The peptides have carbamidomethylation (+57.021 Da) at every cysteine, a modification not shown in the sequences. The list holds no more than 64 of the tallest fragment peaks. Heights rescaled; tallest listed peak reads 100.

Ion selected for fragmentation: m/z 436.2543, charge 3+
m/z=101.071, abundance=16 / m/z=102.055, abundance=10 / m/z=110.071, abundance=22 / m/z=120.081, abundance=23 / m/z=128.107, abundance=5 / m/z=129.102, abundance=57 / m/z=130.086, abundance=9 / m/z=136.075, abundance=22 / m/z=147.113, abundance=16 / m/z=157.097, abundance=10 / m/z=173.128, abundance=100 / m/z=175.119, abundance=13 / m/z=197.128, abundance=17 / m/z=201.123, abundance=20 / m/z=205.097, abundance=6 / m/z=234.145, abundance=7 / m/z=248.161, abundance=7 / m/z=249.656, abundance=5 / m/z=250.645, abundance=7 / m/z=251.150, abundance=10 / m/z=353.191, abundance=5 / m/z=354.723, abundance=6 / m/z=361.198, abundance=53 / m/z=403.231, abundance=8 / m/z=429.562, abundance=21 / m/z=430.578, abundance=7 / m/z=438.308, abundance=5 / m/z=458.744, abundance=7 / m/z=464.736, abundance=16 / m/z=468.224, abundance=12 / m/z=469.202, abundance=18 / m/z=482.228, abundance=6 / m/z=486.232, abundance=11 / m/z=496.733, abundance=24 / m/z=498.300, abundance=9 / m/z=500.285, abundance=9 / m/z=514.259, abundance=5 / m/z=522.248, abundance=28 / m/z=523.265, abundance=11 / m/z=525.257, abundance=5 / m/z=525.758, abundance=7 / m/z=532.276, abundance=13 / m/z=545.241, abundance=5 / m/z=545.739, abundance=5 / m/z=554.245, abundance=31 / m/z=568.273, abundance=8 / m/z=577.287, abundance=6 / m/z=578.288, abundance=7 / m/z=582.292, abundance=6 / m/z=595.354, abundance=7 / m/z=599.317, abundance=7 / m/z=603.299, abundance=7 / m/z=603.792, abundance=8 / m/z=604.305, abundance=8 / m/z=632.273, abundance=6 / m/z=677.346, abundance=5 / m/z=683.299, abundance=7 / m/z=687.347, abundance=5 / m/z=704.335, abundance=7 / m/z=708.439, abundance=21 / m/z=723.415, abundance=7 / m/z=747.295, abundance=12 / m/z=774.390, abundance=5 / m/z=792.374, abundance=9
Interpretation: KENNLPIHITK (0.99)
Mods: none
Molecular formula: C58H99N17O17
Monoisotopic mass: 1305.7405 Da
Observed mass: 1305.741 Da
Annotation: 129.102: y1-H2O | 110.071: immonium H | 708.439: y6 | 469.202: b4-NH3 | 147.113: y1 | 468.224: b4-H2O | 486.232: b4 | 102.055: immonium E | 130.086: y1-NH3 | 498.300: y4 | 430.578: precursor-NH3(3+) | 599.317: b5 | 248.161: y2 | 582.292: b5-NH3 | 354.723: y6(2+) | 249.656: y4(2+)

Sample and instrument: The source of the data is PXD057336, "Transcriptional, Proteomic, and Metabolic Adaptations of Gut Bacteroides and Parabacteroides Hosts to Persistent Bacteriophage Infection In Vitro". The protease here was trypsin. Instrument used: Orbitrap Exploris 480. Fragmentation used: HCD.